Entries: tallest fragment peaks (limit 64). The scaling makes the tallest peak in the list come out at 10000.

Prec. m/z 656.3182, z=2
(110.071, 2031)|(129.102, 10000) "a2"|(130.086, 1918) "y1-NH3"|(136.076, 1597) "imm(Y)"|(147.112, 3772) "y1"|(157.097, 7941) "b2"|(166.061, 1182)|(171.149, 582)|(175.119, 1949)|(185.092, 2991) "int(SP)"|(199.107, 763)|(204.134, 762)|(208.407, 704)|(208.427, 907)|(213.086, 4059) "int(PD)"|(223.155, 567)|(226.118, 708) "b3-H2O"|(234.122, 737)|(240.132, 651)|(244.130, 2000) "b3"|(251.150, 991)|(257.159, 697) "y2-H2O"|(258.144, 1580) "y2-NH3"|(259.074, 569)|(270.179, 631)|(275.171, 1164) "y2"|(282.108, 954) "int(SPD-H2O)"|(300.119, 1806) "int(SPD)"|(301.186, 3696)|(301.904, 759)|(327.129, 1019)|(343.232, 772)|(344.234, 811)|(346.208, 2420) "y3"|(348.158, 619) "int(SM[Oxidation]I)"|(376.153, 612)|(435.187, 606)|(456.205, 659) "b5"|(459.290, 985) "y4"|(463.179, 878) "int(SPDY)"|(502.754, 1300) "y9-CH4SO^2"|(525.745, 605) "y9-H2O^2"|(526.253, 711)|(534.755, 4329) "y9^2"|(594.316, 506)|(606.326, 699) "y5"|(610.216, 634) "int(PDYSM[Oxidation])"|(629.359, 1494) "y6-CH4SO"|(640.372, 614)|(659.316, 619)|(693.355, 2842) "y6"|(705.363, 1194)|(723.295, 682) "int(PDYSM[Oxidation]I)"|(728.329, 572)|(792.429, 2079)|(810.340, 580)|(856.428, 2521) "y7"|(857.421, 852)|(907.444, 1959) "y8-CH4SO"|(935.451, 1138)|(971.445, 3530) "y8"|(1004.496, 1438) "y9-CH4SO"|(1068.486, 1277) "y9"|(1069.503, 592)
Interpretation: GVSPDYSM[Oxidation]IAQK (prob. 99%)
Mods: oxidation on M8; Formula: C56H90N14O20S; Calculated mass: 1310.6177 Da; Explained intensity: 69%; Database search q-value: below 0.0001; Neutral mass: 1310.622 Da; Stretches of unproven order: G1-V2

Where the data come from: enzyme=trypsin. Acquisition: HCD on Q Exactive.